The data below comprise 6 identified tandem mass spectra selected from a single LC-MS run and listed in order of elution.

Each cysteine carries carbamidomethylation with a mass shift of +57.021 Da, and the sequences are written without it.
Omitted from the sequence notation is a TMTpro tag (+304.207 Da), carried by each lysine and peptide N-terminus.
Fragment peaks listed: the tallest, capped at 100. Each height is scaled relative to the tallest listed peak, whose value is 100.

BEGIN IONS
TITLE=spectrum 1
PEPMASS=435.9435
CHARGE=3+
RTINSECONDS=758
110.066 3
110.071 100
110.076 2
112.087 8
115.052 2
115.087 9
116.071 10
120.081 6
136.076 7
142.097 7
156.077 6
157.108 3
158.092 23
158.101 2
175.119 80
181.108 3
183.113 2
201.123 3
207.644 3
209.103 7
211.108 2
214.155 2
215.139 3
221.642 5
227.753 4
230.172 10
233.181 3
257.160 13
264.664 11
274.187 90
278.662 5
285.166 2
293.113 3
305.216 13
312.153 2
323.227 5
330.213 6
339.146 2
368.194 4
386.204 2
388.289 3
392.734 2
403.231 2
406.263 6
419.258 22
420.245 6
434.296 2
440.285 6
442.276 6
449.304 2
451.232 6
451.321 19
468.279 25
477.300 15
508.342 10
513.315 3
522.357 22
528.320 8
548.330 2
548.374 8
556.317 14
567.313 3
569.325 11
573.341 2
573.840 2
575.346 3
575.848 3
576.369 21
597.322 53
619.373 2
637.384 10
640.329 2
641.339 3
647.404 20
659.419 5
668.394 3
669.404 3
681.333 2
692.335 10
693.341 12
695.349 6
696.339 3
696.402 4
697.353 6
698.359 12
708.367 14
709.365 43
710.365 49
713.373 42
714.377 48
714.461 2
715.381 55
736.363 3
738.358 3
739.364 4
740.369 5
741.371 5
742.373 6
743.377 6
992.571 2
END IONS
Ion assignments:
451.321  y1
522.357  y2
659.419  y3
330.213  y3^2
406.263  b1
477.300  b2
576.369  b3
647.404  b4
392.734  b5^2
434.296  y1-17
449.304  a2
548.374  a3
110.071  Imm-H
305.216  cleaved tag
Proposed peptide: TAVAHAK
Reliability: 95%
Other possibilities: none
Intensity explained: 21% | Bonds covered: 6 of 6 | Neutral mass: 1304.809 Da | Stretches of unproven order: none

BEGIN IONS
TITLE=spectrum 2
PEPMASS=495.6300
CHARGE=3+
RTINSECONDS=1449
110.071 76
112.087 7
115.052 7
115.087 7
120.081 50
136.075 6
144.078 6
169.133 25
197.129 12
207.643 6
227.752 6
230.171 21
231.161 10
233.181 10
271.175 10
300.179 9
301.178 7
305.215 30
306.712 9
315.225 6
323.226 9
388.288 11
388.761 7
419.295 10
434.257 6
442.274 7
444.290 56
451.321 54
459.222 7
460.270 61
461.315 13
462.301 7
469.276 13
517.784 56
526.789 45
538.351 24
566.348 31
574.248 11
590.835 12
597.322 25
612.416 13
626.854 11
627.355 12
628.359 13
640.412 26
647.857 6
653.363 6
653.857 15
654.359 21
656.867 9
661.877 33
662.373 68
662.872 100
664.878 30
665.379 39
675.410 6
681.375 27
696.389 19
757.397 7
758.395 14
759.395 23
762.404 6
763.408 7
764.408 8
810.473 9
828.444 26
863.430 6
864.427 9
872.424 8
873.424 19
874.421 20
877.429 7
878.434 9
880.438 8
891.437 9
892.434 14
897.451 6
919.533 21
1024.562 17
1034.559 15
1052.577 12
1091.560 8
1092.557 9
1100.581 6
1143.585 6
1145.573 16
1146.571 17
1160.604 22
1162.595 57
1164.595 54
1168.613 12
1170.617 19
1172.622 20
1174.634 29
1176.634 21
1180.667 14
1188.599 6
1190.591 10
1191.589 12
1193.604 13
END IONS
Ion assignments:
451.321  y1
566.348  y2
681.375  y3
828.444  y4
1024.562  y6
461.315  b1
231.161  b1^2
919.533  b5
460.270  b5^2
1034.559  b6
517.784  b6^2
271.175  b2-17^2
640.412  b3-17
459.222  int PVFD
574.248  int PVFDD
112.087  Imm-R-17
120.081  Imm-F
305.215  cleaved tag
Proposed peptide: RPVFDDK
Reliability: 98%
Other possibilities: none
Intensity explained: 25% | Bonds covered: 5 of 6 | Neutral mass: 1483.868 Da | Stretches of unproven order: P2-V3

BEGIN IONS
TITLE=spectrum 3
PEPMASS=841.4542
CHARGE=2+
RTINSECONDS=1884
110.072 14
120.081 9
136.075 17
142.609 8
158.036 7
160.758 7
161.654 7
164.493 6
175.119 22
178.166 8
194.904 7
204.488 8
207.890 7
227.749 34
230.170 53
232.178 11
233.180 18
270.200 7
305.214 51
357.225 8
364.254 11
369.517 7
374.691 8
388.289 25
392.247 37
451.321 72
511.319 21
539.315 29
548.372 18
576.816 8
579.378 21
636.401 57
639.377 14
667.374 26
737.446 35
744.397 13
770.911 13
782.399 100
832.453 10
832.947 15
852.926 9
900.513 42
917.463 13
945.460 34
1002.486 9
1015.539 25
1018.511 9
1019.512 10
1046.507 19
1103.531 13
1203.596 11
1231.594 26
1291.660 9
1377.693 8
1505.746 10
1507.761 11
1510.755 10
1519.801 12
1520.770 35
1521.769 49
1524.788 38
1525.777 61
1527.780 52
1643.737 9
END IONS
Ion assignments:
451.321  y1
579.378  y2
636.401  y3
737.446  y4
900.513  y5
1015.539  y6
392.247  b1
539.315  b2
667.374  b3
782.399  b4
945.460  b5
1046.507  b6
1103.531  b7
1231.594  b8
364.254  a1
511.319  a2
639.377  a3
917.463  a5
1018.511  a6
1203.596  a8
832.453  prec-18^2
832.947  prec-17^2
120.081  Imm-F
136.075  Imm-Y
305.214  cleaved tag
1019.512  a6 M+1
Proposed peptide: SFQDYTGQK
Reliability: 99%
Other possibilities: none
Intensity explained: 53% | Bonds covered: 8 of 8 | Neutral mass: 1680.894 Da | Stretches of unproven order: none

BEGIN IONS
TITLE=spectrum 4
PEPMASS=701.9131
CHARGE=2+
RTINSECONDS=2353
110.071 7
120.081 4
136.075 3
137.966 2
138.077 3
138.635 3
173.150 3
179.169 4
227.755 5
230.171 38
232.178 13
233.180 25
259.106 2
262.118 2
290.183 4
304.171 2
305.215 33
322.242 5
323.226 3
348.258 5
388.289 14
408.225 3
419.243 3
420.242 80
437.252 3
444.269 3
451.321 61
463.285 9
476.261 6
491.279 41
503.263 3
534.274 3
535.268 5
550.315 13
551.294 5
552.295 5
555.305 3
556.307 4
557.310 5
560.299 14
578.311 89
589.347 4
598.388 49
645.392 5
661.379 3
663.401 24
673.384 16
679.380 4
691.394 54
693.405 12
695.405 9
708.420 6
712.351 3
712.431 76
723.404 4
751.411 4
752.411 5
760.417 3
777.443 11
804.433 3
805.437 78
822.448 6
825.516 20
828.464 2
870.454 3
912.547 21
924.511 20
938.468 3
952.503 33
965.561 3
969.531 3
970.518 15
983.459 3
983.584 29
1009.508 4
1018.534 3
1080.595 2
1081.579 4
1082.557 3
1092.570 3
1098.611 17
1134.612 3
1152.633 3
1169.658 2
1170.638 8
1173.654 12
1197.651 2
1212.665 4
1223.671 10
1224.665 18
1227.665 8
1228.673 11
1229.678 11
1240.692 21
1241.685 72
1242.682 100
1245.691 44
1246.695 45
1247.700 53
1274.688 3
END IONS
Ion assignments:
451.321  y1
598.388  y2
712.431  y3
825.516  y4
912.547  y5
983.584  y6
420.242  b1
491.279  b2
578.311  b3
691.394  b4
805.437  b5
952.503  b6
695.405  y3-17
560.299  b3-18
673.384  b4-18
463.285  a2
550.315  a3
663.401  a4
777.443  a5
924.511  a6
693.405  prec-17^2
262.118  int NF
120.081  Imm-F
305.215  cleaved tag
Proposed peptide: DASINFK
Reliability: 99%
Other possibilities: none
Intensity explained: 52% | Bonds covered: 6 of 6 | Neutral mass: 1401.812 Da | Stretches of unproven order: none

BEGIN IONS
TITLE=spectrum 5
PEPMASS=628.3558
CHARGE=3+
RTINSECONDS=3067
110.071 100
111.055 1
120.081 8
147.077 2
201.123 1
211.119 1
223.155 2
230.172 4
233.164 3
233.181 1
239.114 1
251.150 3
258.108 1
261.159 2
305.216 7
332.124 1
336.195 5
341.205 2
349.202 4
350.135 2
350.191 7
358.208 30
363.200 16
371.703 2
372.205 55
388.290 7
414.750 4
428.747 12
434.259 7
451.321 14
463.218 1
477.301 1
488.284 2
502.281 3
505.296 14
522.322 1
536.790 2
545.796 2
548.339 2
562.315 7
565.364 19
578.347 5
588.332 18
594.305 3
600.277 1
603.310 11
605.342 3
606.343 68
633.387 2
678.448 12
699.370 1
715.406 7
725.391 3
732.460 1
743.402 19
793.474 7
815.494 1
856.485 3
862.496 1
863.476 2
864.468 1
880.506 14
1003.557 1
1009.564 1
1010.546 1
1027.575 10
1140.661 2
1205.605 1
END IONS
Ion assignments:
451.321  y1
565.364  y2
678.448  y3
793.474  y4
880.506  y5
1027.575  y6
1140.661  y7
434.259  b1
505.296  b2
606.343  b3
743.402  b4
372.205  b4^2
856.485  b5
428.747  b5^2
1003.557  b6
502.281  b6^2
545.796  b7^2
1205.605  b8
603.310  b8^2
548.339  y2-17
862.496  y5-18
863.476  y5-17
1009.564  y6-18
1010.546  y6-17
562.315  y7-17^2
588.332  b3-18
363.200  b4-18^2
536.790  b7-18^2
594.305  b8-18^2
477.301  a2
578.347  a3
715.406  a4
211.119  int TH-28
223.155  int HL-28
233.164  int LF-28
239.114  int TH
251.150  int HL
261.159  int LF
332.124  int FSD-18
350.135  int FSD
463.218  int LFSD
110.071  Imm-H
120.081  Imm-F
305.216  cleaved tag
Proposed peptide: EATHLFSDLNK
Reliability: 99%
Other possibilities: none
Intensity explained: 84% | Bonds covered: 10 of 10 | Neutral mass: 1882.046 Da | Stretches of unproven order: none

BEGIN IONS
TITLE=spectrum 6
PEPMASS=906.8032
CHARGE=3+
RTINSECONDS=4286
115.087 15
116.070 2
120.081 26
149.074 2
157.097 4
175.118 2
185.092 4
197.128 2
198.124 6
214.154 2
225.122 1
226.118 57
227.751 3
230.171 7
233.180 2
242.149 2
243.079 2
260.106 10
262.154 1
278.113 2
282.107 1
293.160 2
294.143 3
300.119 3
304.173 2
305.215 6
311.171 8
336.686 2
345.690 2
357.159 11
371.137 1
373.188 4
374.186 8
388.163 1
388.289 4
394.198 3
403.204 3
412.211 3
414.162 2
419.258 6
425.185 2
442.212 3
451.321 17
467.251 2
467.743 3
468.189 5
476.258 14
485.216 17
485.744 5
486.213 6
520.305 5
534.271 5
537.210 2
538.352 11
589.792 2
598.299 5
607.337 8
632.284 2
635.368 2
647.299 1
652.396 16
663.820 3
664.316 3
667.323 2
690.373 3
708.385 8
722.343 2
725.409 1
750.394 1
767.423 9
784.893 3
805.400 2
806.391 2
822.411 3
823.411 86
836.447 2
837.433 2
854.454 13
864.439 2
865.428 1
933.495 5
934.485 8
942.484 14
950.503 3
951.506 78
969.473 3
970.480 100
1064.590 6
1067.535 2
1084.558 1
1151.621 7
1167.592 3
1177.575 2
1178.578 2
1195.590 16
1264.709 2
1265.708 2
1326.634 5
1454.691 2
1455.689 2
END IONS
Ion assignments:
451.321  y1
538.352  y2
652.396  y3
767.423  y4
854.454  y5
951.506  y6
476.258  y6^2
1064.590  y7
1151.621  y8
1264.709  y9
419.258  b1
520.305  b2
607.337  b3
708.385  b4
823.411  b5
970.480  b6
1067.535  b7
1195.590  b8
1326.634  b9
1454.691  b10
635.368  y3-17
750.394  y4-17
836.447  y5-18
837.433  y5-17
933.495  y6-18
934.485  y6-17
467.251  y6-18^2
467.743  y6-17^2
690.373  b4-18
805.400  b5-18
806.391  b5-17
1177.575  b8-18
942.484  a6
1167.592  a8
157.097  int PS-28
185.092  int PS
198.124  int PQ-28
214.154  int QL-28
226.118  int PQ
242.149  int QL
260.106  int QM
282.107  int PSD-18
300.119  int PSD
357.159  int PQM
373.188  int FPQ
388.163  int QMQ
414.162  int PSDN
485.216  int PQMQ
598.299  int PQMQL
120.081  Imm-F
305.215  cleaved tag
1178.578  b8-18 M+1
1265.708  y9 M+1
1455.689  b10 M+1
Proposed peptide: NTSTDFPQMQLSLPSDNSK
Reliability: 99%
Other possibilities: none
Intensity explained: 82% | Bonds covered: 18 of 18 | Neutral mass: 2717.388 Da | Stretches of unproven order: none

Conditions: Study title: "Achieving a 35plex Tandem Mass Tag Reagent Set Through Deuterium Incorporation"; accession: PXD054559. The biological source of the sample is Homo sapiens. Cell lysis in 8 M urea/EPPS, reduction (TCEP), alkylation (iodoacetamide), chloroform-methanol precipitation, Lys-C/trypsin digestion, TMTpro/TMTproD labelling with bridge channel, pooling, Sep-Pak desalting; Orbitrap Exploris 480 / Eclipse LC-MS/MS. Experimental condition: material: cells. The peptides come from proteins digested with trypsin. The method of fragmentation was HCD.